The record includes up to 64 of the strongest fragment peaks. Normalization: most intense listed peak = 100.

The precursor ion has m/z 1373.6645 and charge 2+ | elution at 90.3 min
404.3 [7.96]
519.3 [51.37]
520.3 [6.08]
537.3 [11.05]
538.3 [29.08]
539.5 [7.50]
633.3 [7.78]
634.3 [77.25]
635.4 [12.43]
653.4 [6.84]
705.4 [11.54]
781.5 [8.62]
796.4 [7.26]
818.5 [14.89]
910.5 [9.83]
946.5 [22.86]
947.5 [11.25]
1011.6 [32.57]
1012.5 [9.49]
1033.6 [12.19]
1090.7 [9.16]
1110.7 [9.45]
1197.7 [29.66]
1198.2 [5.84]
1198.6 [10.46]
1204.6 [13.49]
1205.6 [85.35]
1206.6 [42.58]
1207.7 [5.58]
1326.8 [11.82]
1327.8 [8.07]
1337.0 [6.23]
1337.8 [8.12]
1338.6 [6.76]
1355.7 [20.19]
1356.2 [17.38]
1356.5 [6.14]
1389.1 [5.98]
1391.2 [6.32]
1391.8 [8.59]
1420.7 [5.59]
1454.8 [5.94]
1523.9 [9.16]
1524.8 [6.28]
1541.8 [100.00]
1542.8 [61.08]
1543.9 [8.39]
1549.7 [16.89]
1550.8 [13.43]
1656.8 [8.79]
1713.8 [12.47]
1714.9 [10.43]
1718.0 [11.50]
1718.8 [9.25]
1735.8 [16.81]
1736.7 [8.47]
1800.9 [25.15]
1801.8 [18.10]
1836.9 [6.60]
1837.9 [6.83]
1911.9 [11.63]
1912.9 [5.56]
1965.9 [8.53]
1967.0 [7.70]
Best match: [+304.2054]-VDN[+0.9840]ALQSGN[+0.9840]SQESVTEQDSK[+304.2054] [very likely, 95%]
Formula: C98[13C]14H184N30[15N]2O47; Theoretical neutral mass: 2745.3402 Da; Precursor error: -9.4 ppm; Matched intensity: 81%; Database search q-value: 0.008; Neutral mass: 2745.314 Da; Stretches of unproven order: S19-K20
Matched peaks: 1541.8 [y11+]; 1205.6 [b9+]; 634.3 [b3+]; 1542.8 [y11+ iso1]; 519.3 [b2+]; 1206.6 [b9+ iso1]; 1011.6 [y6+]; 1197.7 [y8+]; 538.3 [y2+]; 1800.9 [y14+]; 946.5 [b6+]; 1801.8 [y14+ iso1]; 1549.7 [b12+]; 1735.8 [b14+]; 818.5 [b5+]; 1550.8 [b12+ iso1]; 1713.8 [y13+]; 1033.6 [b7+]; 1326.8 [y9+]; 1911.9 [y15-NH3+]; 705.4 [b4+]; 947.5 [b6+ iso1]; 1714.9 [y13+ iso1]; 910.5 [y5+]; 1012.5 [y6+ iso1]; 1110.7 [y7+]; 1090.7 [b8+]; 1523.9 [y11-H2O+]; 1656.8 [y12+]; 781.5 [y4+]; 1965.9 [b16+]; 1736.7 [b14+ iso1]; 1327.8 [y9+ iso1]; 404.3 [b1+]; 1967.0 [b16+ iso1]; 539.5 [y2+ iso1]; 653.4 [y3+]; 1837.9 [b15+ iso1]; 1836.9 [b15+]; 1454.8 [y10+]; 1420.7 [b11+]; 1912.9 [y15-NH3+ iso1]

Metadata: Source organism: Mus musculus. Experimental condition: material: brain; treatment: in vivo formaldehyde crosslinking (transcardiac perfusion); extract: anti-PrP immunoprecipitation eluate (HuM-D18 Fab), tryptic peptides. Enzymatic digestion was performed using trypsin. Peptides were fragmented with CID and the spectra were recorded on Orbitrap Fusion. The fragment scans are low resolution (about ±0.5 m/z).